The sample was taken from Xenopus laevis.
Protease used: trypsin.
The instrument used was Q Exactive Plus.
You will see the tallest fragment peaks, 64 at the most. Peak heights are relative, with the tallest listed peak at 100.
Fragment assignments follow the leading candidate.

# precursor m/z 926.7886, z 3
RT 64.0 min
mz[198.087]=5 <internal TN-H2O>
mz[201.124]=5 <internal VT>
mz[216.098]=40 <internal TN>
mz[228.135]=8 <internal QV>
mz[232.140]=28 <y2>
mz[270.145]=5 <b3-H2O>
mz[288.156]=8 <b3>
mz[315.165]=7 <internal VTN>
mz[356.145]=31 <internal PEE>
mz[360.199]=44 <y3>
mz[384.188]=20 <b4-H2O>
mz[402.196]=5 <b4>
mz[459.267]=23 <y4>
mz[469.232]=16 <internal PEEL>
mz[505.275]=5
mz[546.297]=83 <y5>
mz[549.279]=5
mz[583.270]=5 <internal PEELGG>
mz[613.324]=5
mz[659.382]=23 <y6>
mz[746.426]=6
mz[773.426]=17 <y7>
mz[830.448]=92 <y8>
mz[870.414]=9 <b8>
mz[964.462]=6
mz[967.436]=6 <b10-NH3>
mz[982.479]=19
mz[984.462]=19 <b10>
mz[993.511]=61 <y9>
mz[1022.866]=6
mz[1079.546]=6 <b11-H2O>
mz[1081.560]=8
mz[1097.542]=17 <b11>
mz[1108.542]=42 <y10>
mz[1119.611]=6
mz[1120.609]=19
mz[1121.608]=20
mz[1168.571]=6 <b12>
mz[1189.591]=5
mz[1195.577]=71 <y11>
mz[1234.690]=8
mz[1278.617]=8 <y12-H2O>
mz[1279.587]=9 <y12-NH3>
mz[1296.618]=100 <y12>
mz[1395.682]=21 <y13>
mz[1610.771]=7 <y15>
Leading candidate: SVTNPEELGGLASQVTSDYGNLSVQGR, probability 99%
Calculated monoisotopic mass: 2777.3468 Da
Intensity explained: 88%
Neutral mass: 2777.344 Da